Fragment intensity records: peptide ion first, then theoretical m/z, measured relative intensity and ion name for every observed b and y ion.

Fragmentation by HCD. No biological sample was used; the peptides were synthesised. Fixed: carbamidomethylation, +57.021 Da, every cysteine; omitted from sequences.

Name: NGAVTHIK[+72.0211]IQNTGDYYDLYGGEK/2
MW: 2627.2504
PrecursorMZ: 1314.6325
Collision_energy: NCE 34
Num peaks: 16
147.113 279 y1
243.109 539 b3
333.177 243 y3
342.177 191 b4
390.198 999 y4
443.225 242 b5
553.262 837 y5
580.284 815 b6
666.346 446 y6
693.368 526 b7
781.373 476 y7
893.484 416 b8
1006.568 337 b9
1107.499 234 y9
1279.548 290 y11
1494.638 407 y13

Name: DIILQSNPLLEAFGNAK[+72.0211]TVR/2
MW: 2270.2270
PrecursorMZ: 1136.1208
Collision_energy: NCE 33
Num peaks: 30
175.119 99 y1
229.118 410 b2
274.187 35 y2
342.202 515 b3
375.235 91 y3
455.286 131 b4
575.351 66 y4
583.345 29 b5
639.346 6 y11++
646.388 69 y5
670.377 37 b6
744.414 19 y13++
760.431 53 y6
784.420 15 b7
817.453 305 y7
881.473 17 b8
964.521 279 y8
965.523 71 y17++
994.557 8 b9
1035.558 456 y9
1107.641 7 b10
1164.601 517 y10
1236.683 4 b11
1277.685 304 y11
1390.769 98 y12
1487.822 999 y13
1601.865 193 y14
1688.897 311 y15
1816.955 86 y16
1930.039 31 y17

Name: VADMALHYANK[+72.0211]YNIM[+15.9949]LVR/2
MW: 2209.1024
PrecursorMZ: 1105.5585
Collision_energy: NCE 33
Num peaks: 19
171.113 220 b2
175.119 999 y1
274.187 120 y2
286.140 701 b3
387.271 208 y3
417.180 129 b4
488.217 641 b5
601.301 310 b6
738.360 856 b7
805.411 366 y12++
901.424 443 b8
924.497 215 y7
972.461 184 b9
1020.506 132 y16++
1238.656 295 y9
1286.620 171 b11
1309.693 524 y10
1472.757 654 y11
1609.816 230 y12

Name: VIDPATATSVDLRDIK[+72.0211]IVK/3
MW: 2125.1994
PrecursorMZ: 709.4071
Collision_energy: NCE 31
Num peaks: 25
147.113 581 y1
213.160 612 b2
246.181 345 y2
328.187 479 b3
359.265 61 y3
425.239 13 b4
472.300 17 y7++
528.842 368 y8++
559.381 138 y4
670.364 133 b13++
672.465 51 y5
679.406 38 y11++
729.930 190 y12++
765.448 319 y13++
787.492 21 y6
815.972 445 y14++
851.491 260 y15++
900.017 999 y16++
957.531 691 y17++
1056.678 236 y8
1171.704 141 y9
1339.722 200 b13
1357.805 78 y11
1458.853 26 y12
1529.890 19 y13

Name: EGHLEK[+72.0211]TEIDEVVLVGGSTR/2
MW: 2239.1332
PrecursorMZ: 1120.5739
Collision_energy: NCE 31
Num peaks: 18
175.119 425 y1
187.071 10 b2
276.167 166 y2
420.220 287 y4
477.242 999 y5
566.304 53 y11++
576.310 454 y6
687.367 237 y13++
689.394 596 y7
726.846 47 b12++
788.462 610 y8
882.457 5 b15++
939.478 35 b17++
996.463 561 b8
1033.518 19 b19++
1373.727 164 y13
1452.685 11 b12
1664.838 11 b14

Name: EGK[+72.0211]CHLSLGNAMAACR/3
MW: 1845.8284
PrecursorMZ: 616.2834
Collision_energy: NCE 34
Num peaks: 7
175.119 999 y1
187.071 95 b2
203.597 285 y3++
387.187 278 b3
477.224 129 y4
850.366 626 y8
1054.499 109 b9

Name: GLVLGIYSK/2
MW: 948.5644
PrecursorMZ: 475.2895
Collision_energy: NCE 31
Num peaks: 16
147.113 119 y1
171.113 853 b2
234.145 327 y2
255.650 3 y4++
270.181 615 b3
340.703 28 y6++
383.265 91 b4
390.237 31 y7++
397.208 474 y3
440.287 19 b5
510.292 88 y4
553.371 2 b6
567.314 999 y5
680.398 918 y6
716.434 3 b7
779.466 451 y7

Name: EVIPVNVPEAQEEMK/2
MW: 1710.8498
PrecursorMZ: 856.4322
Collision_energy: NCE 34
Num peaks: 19
147.113 70 y1
229.118 410 b2
278.153 40 y2
342.202 25 b3
407.196 17 y3
439.255 17 b4
481.218 25 y8++
536.238 54 y4
652.366 13 b6
664.297 47 y5
685.835 28 y12++
735.334 118 y6
742.377 13 y13++
864.377 27 y7
961.430 999 y8
1060.498 113 y9
1174.541 207 y10
1273.609 58 y11
1370.662 258 y12

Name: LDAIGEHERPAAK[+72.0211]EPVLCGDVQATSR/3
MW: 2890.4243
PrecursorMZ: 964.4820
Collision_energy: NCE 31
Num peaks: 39
175.119 185 y1
229.118 467 b2
262.151 97 y2
300.155 942 b3
363.199 73 y3
413.239 23 b4
434.236 142 y4
562.294 179 y5
595.302 44 b11++
599.304 76 b6
630.820 75 b12++
661.363 255 y6
716.348 25 y13++
730.878 414 b13++
736.362 91 b7
776.390 81 y7
795.400 999 b14++
816.406 12 y14++
833.411 595 y8
843.926 245 b15++
893.460 509 b16++
935.970 42 y17++
950.002 82 b17++
1021.506 124 b9
1058.528 118 b19++
1116.042 14 b20++
1118.559 9 b10
1147.071 9 y20++
1189.596 32 b11
1205.594 65 y11
1240.103 82 y22++
1260.633 50 b12
1302.647 4 y12
1332.164 402 y24++
1431.690 29 y13
1460.749 56 b13
1589.792 178 b14
1785.913 24 b16
1898.997 9 b17

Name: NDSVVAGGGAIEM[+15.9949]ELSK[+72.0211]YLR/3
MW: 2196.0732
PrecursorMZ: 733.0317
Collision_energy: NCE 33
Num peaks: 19
175.119 760 y1
230.077 539 b2
288.203 225 y2
317.109 243 b3
416.178 219 b4
451.266 399 y3
515.246 84 b5
651.382 275 y4
700.326 49 b8
738.414 999 y5
757.348 76 b9
828.385 71 b10
851.499 550 y6
980.541 419 y7
984.509 44 y18++
1127.577 304 y8
1256.619 439 y9
1369.703 109 y10
1611.805 58 y14

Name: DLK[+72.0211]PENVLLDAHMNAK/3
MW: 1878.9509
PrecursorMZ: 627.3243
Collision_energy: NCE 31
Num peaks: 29
147.113 394 y1
218.150 100 y2
229.118 516 b2
328.169 18 b5++
332.193 110 y3
336.168 73 y6++
385.190 119 b6++
393.682 32 y7++
429.234 999 b3
450.224 54 y8++
463.233 213 y4
506.766 22 y9++
556.300 32 y10++
600.292 413 y5
605.322 37 b10++
613.322 215 y11++
671.329 386 y6
709.370 146 b12++
726.369 597 y13++
786.356 729 y7
826.427 78 y14++
867.430 161 b15++
868.441 116 b7
899.440 666 y8
1012.524 607 y9
1111.593 62 y10
1225.636 224 y11
1354.678 15 y12
1451.731 12 y13